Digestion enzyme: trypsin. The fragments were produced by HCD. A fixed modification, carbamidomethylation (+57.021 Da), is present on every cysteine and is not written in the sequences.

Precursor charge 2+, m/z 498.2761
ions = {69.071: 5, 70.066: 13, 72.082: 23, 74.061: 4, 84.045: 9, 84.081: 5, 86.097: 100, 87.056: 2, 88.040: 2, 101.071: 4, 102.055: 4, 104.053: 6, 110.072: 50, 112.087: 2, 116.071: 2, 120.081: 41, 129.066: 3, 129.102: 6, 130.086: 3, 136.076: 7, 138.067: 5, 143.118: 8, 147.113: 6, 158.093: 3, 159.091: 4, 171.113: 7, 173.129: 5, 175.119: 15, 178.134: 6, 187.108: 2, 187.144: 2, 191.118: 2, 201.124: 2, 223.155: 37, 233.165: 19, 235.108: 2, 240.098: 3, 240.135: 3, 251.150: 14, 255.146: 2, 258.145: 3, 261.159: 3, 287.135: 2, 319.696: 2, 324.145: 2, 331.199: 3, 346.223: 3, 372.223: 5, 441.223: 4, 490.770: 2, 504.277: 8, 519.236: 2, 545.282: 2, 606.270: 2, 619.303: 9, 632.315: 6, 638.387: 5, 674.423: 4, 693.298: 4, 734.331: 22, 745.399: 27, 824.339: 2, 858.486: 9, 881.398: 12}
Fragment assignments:
imm. P	70.066
imm. L/I	86.097
imm. H	110.072
imm. R-NH3	112.087
y1-NH3	158.093
imm. W	159.091
IS-CO internal	173.129
y1	175.119
IS internal	201.124
a2	223.155
b2	251.150
b3-H2O	346.223
y3-NH3	441.223
y4	545.282
y5	632.315
y6	745.399
y7	858.486
Peptide matches:
- HIISSPWR | very strong, 99%
Calculated monoisotopic mass: 994.5348 Da | Matched intensity: 51% | Bonds covered: 5 of 7 | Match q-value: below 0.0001 | Observed mass: 994.538 Da | Stretches of unproven order: S5-W7
Likely co-fragmented peptide: IFDDTVER (2+), giving b2 261.159, y4 504.277, y5 619.303, y6 734.331, y7 881.398